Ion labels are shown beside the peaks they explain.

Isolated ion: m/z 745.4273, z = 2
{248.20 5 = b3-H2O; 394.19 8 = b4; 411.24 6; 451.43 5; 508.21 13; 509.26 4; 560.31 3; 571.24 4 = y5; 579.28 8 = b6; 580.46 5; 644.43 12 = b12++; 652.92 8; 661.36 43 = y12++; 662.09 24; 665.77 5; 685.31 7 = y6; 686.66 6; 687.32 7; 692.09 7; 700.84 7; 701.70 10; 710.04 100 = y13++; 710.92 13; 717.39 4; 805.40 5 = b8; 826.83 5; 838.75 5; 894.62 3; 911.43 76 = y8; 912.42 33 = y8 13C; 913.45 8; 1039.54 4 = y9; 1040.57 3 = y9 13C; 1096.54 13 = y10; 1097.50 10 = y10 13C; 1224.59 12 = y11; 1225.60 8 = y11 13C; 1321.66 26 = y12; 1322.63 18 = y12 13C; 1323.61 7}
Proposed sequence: APPQGKPENVLRLA
Estimated confidence: secure
Modifications: none
Molecular formula: C66H112N20O19
Precursor mass error: -0.8 ppm
Intensity explained: 72%
From protein: Eukaryotic translation initiation factor 3 subunit A (tif32, O74760)
Taxon: Schizosaccharomyces pombe
Precursor neutral mass: 1488.840 Da
Residues whose order the peaks leave open: P7-E8, V10-R12, L13-A14

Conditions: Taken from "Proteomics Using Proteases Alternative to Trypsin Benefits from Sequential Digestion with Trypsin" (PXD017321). The sample analysed here came from Schizosaccharomyces pombe OY26. Experimental condition: strain: oy26; material: whole cell lysate; extract: in-gel digest with AspN. Digestion of the proteins employed Asp-N. MS2 spectra: CID, acquired on LTQ Orbitrap Elite. MS2 resolution: low (0.5 m/z tolerance).